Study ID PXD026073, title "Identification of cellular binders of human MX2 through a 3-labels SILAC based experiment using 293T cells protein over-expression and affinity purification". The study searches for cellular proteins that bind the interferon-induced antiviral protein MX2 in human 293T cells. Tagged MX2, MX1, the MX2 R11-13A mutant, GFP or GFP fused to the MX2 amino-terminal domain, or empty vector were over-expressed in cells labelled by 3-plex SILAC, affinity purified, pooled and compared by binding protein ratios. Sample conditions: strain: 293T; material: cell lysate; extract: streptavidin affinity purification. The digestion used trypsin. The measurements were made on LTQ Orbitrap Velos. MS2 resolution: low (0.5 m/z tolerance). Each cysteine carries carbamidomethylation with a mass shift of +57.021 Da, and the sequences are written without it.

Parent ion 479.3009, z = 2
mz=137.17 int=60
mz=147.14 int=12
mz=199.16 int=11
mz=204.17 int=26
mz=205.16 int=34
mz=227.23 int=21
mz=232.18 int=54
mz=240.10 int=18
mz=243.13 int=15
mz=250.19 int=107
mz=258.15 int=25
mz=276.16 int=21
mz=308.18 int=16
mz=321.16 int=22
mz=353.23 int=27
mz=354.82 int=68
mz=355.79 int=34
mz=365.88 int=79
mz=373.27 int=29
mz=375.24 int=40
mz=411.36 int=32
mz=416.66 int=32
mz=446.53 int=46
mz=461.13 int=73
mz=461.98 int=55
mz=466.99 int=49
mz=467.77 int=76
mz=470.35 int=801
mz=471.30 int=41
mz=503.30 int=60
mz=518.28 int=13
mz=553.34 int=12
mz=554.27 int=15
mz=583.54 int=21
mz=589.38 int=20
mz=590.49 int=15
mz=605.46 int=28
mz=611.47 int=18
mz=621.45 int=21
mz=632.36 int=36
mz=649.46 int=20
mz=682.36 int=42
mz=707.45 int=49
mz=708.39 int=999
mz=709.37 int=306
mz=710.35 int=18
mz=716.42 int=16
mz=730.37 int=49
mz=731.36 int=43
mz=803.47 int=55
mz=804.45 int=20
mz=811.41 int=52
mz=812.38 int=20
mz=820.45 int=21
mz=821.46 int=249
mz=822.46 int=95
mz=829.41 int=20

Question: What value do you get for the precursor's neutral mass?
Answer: 956.587 Da, i.e. (m/z − 1.00728) × 2.

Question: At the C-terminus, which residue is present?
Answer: The residue is lysine (K).

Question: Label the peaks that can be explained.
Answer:
m/z 137.17: y1-H2O
m/z 232.18: b2-H2O
m/z 250.19: b2
m/z 353.23: y3
m/z 470.35: precursor-H2O²⁺
m/z 605.46: b5
m/z 708.39: y6
m/z 709.37: y6 isotope
m/z 821.46: y7
m/z 822.46: y7 isotope

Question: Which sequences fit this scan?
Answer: K(+8)LPEEVVK(+8), very high

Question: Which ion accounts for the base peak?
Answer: The annotation at m/z 708.39 is y6, which stands for the last 6 residues (PEEVVK), charge 1+.